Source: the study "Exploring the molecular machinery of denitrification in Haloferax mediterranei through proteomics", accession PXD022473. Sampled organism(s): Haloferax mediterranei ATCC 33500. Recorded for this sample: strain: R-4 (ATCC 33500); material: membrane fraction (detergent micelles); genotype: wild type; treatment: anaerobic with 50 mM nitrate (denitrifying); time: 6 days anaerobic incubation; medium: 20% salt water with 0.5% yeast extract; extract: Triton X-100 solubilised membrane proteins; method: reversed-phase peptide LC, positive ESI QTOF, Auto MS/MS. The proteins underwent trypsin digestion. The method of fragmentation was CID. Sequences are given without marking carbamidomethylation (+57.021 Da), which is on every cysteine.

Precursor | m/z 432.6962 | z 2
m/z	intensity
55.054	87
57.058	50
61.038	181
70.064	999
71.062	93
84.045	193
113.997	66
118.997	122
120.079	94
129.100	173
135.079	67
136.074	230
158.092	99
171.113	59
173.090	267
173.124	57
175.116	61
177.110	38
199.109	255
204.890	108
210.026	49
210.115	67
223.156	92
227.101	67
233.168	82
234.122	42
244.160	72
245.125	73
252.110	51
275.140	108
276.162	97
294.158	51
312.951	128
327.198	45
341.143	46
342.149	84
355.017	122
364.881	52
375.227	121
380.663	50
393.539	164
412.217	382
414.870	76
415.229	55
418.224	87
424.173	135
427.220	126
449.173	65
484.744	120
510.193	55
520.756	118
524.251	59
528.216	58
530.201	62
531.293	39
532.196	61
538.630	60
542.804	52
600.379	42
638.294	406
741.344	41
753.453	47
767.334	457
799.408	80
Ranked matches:
1. PENDAYR: moderate, 80%
Observed mass: 863.378 Da
Identified fragments: 70.064 is P immonium, 84.045 is E-H2O immonium, 136.074 is Y immonium, 158.092 is y(1)-NH3, 175.116 is y(1), 199.109 is a(2), 227.101 is b(2), 341.143 is b(3), 510.193 is b(5)-NH3, 524.251 is y(4), 638.294 is y(5), 767.334 is y(6)